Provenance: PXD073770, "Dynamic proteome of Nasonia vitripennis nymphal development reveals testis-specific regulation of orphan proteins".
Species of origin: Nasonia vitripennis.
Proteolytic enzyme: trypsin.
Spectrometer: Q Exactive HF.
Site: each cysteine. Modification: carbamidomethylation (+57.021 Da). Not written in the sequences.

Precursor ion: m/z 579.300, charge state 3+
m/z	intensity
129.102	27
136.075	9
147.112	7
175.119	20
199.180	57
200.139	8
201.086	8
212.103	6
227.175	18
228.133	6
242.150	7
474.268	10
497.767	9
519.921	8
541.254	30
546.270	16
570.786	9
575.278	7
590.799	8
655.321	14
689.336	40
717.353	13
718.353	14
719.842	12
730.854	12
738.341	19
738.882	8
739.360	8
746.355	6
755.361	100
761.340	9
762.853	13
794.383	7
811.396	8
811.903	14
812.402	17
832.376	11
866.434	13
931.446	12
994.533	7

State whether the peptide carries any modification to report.
Negative.

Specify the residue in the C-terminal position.
R (arginine).

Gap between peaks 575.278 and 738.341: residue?
Taking the difference yields 163.063, in agreement with tyrosine (Y), residue mass 163.063.

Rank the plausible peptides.
LIAEEADKKYEEAAR
Chance of being right: 99%
Competing matches: none

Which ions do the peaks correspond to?
175.119 [y1], 575.278 [y5], 738.341 [y6], 866.434 [y7], 994.533 [y8], 497.767 [y8++], 590.799 [y10++], 655.321 [y11++], 719.842 [y12++], 755.361 [y13++], 811.903 [y14++], 227.175 [b2], 746.355 [y13-H2O++], 199.180 [a2], 201.086 [AE internal], 136.075 [imm(Y)], 812.402 [y14++ 13C]